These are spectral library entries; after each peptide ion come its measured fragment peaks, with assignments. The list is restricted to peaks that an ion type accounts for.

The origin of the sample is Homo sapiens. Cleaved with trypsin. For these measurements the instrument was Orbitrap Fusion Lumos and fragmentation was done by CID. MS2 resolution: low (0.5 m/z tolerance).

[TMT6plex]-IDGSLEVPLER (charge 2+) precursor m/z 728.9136
MZ=315.3|INT=7 a1
MZ=343.3|INT=10 b1
MZ=458.3|INT=45 b2
MZ=497.3|INT=21 b3-H2O or y4-NH3
MZ=514.3|INT=26 y4
MZ=515.4|INT=8 b3
MZ=574.4|INT=7 a4
MZ=602.4|INT=7 b4
MZ=613.4|INT=76 y5
MZ=614.3|INT=5 y5 M+1
MZ=715.5|INT=19 b5
MZ=720.0|INT=49 prec-H2O++
MZ=742.4|INT=5 y6
MZ=816.5|INT=7 a6
MZ=826.4|INT=8 b6-H2O
MZ=844.5|INT=100 b6
MZ=855.4|INT=10 y7
MZ=915.5|INT=5 a7
MZ=942.5|INT=5 y8
MZ=943.6|INT=77 b7
MZ=999.6|INT=96 y9
MZ=1000.6|INT=15 y9 M+1
MZ=1114.5|INT=29 y10
MZ=1153.7|INT=11 b9
MZ=1282.6|INT=17 b10
Match confidence: almost certain, 99%